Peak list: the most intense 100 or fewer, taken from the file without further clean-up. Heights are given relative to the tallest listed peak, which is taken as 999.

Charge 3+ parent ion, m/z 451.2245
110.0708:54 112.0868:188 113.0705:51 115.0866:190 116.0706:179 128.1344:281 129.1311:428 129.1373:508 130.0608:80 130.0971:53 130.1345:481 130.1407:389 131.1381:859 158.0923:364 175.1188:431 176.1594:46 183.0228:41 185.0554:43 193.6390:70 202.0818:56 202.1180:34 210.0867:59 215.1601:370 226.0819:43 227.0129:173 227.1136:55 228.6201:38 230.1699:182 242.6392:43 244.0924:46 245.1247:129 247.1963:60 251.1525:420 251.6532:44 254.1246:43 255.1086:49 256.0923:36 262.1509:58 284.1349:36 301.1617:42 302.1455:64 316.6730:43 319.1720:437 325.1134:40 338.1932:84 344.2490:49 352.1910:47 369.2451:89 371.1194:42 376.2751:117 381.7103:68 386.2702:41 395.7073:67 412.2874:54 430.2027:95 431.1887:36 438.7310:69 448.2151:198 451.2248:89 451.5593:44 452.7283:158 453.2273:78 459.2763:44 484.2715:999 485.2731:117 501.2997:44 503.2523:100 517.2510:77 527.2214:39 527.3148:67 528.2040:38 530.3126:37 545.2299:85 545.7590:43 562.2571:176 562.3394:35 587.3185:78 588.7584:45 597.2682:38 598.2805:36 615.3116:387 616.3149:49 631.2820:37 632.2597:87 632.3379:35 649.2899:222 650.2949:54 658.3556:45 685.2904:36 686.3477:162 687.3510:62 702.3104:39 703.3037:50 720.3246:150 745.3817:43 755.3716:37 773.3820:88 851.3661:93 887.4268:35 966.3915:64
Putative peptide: [+229.1629]-RDMASNEGSR
Confidence: near certain
PTMs: a TMT 6/10/11-plex tag on the N-terminus | Calculated monoisotopic mass: 1350.6513 Da | Intensity explained: 74% | Bond coverage: 9 of 9 | Protein: RNA-binding protein 10 (RBM10, P98175) | Taxon: Homo sapiens | Precursor neutral mass: 1350.652 Da | Order not fixed by the main ion series: none
What each peak is:
175.1188	y1
262.1509	y2
319.1720	y3
448.2151	y4
562.2571	y5
649.2899	y6
720.3246	y7
851.3661	y8
966.3915	y9
386.2702	b1
193.6390	b1^2
501.2997	b2
251.1525	b2^2
632.3379	b3
316.6730	b3^2
352.1910	b4^2
395.7073	b5^2
517.2510	b7^2
545.7590	b8^2
158.0923	y1-NH3
245.1247	y2-NH3
301.1617	y3-H2O
302.1455	y3-NH3
430.2027	y4-H2O
431.1887	y4-NH3
545.2299	y5-NH3
631.2820	y6-H2O
632.2597	y6-NH3
702.3104	y7-H2O
703.3037	y7-NH3
484.2715	b2-NH3
242.6392	b2-NH3^2
615.3116	b3-NH3
686.3477	b4-NH3
773.3820	b5-NH3
887.4268	b6-NH3
451.2248	parent^3
202.0818	int(SN)
226.0819	int(NE-H2O)
244.0924	int(NE)
112.0868	Imm-R-NH3
230.1699	intact tag
128.1344	tag reporter
129.1311	tag reporter
129.1373	tag reporter
130.1345	tag reporter
130.1407	tag reporter
131.1381	tag reporter
251.6532	b2^2 M+1
451.5593	parent^3 M+1
485.2731	b2-NH3 M+1
616.3149	b3-NH3 M+1
650.2949	y6 M+1
687.3510	b4-NH3 M+1

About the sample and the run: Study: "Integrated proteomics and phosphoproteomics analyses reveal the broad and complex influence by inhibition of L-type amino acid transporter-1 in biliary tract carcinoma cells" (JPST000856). The sample material stems from Homo sapiens. The sample: strain: KKU-100; material: biliary tract cancer cells; extract: whole proteome. Digest: trypsin. Instrument: Q Exactive.